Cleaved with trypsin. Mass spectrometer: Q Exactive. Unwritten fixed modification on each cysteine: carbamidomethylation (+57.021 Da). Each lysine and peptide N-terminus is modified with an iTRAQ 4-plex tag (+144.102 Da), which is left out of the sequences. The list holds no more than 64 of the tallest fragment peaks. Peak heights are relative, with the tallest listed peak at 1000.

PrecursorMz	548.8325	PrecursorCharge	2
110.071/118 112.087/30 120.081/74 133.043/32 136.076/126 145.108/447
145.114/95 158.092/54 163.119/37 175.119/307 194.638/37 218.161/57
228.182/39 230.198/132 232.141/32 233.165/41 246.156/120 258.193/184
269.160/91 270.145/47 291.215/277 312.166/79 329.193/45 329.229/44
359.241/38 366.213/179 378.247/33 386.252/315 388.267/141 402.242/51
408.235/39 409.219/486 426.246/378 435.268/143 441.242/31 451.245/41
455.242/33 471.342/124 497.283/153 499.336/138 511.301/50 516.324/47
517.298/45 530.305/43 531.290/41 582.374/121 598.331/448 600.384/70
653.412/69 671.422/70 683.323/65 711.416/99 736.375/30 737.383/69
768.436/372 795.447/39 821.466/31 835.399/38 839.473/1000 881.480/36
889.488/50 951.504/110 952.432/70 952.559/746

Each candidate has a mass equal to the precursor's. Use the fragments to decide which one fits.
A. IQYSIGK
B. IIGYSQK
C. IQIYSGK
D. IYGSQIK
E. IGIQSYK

Which one? C, IQIYSGK. b and y ions matched: 5 for A, 3 for B, 8 for C, 3 for D and 3 for E.

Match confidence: 95%
Marked peaks: 291.22 is y(1)+ | 435.27 is y(3)+ | 598.33 is y(4)+ | 711.42 is y(5)+ | 839.47 is y(6)+ | 258.19 is b(1)+ | 386.25 is b(2)+ | 499.34 is b(3)+ | 821.47 is y(6)-H2O+ | 230.20 is a(1)+ | 471.34 is a(3)+ | 136.08 is imm(Y) | 145.11 is cleaved tag